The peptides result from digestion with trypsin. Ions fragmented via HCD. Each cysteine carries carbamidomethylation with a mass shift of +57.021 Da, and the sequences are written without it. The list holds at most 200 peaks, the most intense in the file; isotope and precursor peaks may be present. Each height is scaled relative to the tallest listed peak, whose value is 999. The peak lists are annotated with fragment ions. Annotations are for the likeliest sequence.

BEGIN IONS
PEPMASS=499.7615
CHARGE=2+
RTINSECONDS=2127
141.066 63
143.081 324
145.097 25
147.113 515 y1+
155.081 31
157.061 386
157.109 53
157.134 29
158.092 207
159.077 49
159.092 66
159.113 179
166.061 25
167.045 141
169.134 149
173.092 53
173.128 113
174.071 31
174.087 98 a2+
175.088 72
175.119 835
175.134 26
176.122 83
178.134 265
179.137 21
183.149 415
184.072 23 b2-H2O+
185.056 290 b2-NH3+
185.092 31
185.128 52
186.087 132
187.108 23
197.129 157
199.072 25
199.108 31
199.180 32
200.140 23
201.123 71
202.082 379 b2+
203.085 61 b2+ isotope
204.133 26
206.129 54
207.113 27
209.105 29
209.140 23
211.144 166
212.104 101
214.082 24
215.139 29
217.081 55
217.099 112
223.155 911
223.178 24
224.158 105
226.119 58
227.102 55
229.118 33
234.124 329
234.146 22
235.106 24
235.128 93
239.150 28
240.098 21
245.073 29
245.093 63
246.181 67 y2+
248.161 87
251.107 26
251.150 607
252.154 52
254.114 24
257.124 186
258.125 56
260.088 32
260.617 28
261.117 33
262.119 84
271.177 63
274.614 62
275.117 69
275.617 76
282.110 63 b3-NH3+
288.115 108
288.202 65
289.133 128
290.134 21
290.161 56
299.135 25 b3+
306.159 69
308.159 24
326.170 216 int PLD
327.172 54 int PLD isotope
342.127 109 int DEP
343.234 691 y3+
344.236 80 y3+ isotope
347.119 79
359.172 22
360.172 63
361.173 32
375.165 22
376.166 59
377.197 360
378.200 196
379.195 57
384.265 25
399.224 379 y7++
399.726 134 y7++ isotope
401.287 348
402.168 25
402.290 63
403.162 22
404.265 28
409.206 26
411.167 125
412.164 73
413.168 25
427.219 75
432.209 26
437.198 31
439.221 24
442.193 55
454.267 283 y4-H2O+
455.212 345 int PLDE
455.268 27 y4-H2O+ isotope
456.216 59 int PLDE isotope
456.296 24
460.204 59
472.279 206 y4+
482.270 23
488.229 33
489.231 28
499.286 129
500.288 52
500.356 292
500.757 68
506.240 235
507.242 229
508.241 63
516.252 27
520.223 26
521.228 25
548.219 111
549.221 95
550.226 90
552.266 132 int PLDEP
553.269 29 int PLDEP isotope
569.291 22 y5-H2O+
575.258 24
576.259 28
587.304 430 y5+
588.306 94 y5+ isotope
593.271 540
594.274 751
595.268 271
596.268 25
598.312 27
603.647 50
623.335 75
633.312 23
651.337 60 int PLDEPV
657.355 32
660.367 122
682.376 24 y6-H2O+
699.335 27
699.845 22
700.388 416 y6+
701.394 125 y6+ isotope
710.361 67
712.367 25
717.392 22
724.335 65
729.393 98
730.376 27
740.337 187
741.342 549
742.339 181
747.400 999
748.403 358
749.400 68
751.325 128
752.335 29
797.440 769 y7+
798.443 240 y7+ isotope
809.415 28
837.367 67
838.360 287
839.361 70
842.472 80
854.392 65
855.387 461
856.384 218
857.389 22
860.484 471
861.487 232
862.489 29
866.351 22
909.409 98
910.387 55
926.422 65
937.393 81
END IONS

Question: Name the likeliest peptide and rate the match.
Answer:
* SNPLDEPVK [99%]

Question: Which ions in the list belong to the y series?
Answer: y1, y2, y3, y4, y5, y6 and y7.